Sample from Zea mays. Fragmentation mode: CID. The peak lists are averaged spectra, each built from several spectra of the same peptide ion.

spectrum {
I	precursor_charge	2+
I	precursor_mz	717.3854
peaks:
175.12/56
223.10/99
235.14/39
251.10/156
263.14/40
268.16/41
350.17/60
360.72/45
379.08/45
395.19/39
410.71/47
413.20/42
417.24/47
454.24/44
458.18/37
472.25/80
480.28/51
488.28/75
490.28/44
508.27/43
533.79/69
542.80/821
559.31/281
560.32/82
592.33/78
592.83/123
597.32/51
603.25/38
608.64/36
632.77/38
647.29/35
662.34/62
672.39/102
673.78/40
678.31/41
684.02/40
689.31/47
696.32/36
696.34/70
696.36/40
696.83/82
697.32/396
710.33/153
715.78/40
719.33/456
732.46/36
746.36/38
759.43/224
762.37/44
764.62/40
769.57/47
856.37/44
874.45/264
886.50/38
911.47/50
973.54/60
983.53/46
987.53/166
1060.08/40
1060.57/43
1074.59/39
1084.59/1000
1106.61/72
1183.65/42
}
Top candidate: SYVPLDSLAAELR 99%
Modifications: none
Chemical formula: C64H104N16O21
Calculated mass: 1432.7562 Da
Explained intensity: 57%
Order not shown by the fragments: S1-Y2, E11-L12
Matched peaks:
  175.12 y1
  223.10 a2
  235.14 internal YV-CO
  251.10 b2
  263.14 internal YV
  350.17 b3
  413.20 internal PLDS
  417.24 y3
  488.28 y4
  533.79 y10-H2O²⁺
  542.80 y10²⁺
  559.31 y5
  560.32 y5 isotope
  592.33 y11²⁺
  597.32 internal PLDSLA
  672.39 y6
  759.43 y7
  762.37 b7
  874.45 y8
  987.53 y9
  1084.59 y10
  1183.65 y11